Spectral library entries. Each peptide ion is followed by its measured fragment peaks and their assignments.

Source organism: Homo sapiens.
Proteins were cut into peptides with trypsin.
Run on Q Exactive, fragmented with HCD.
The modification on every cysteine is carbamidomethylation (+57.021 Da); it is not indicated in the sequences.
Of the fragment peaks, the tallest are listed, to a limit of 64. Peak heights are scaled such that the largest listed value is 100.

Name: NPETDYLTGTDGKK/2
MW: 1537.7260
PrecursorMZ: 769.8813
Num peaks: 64
110.073 15
129.104 48 y1-H2O
130.088 13 y1-NH3
136.078 47 imm(Y)
147.115 31 y1
175.121 22
184.110 21 a2
195.079 36 b2-NH3
199.110 14 int. PE-CO
201.126 17
212.106 66 b2
227.105 28 int. PE
228.141 12
229.121 54
237.138 18
244.171 28
306.112 15
323.133 11
324.123 37 b3-NH3
332.234 34 y3
341.143 34
425.172 18 b4-NH3
442.199 14 b4
443.180 23 int. PETD
540.189 12
557.229 15 b5
597.790 12
600.286 15
605.336 43 y6
606.283 13
655.320 13 y12-H2O++
655.828 15 y12-NH3++
703.856 28 y13-H2O++
704.345 17 y13-NH3++
706.382 70 y7
712.863 100 y13++
713.353 54
713.834 14
720.313 17
720.892 14
743.362 11
751.882 13
752.356 29
752.846 15
760.874 54 parent-H2O++
761.359 76 parent-NH3++
761.845 32
819.466 46 y8
820.455 17
910.434 13
911.428 15
979.498 17
982.536 47 y9
983.517 15
1026.493 22
1083.523 46
1097.565 51 y10
1098.545 19
1180.611 11 y11-H2O
1194.565 12
1198.612 82 y11
1199.587 38
1200.608 12
1327.653 23 y12
Match probability: 99%

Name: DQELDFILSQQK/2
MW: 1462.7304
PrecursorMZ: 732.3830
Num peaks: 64
101.072 20 imm(Q)
102.056 20 imm(E)
104.054 21
110.073 36
120.082 100 imm(F)
129.103 36 y1-H2O
130.088 19 y1-NH3
133.063 38
136.078 43
147.115 39 y1
156.079 37
173.131 13
175.122 25
183.153 15
187.147 14
199.184 18
211.149 13
215.144 12
216.102 15 a2
217.138 21
226.086 14 b2-H2O
227.070 16 b2-NH3
227.116 22
229.103 28
233.170 14
244.095 87 b2
263.107 12
342.195 46
356.116 17 b3-NH3
360.160 20
373.139 54 b3
376.193 13 int. LDF
386.213 12 y3-NH3
473.241 12 y4-NH3
490.267 49 y4
511.253 14
562.283 30
601.315 32
603.361 36 y5
604.341 13
714.378 16
716.433 22 y6
749.374 13
787.381 16
816.411 12
844.437 14
845.454 13
861.411 14 b7
863.500 25 y7
867.530 15
873.446 12
895.454 15
902.423 20
978.543 46 y8
1026.538 14
1031.441 17
1049.501 17
1050.458 12
1091.629 29 y9
1092.619 17
1123.564 71
1220.647 25 y10
1348.722 20 y11
1349.743 13
Match probability: 99%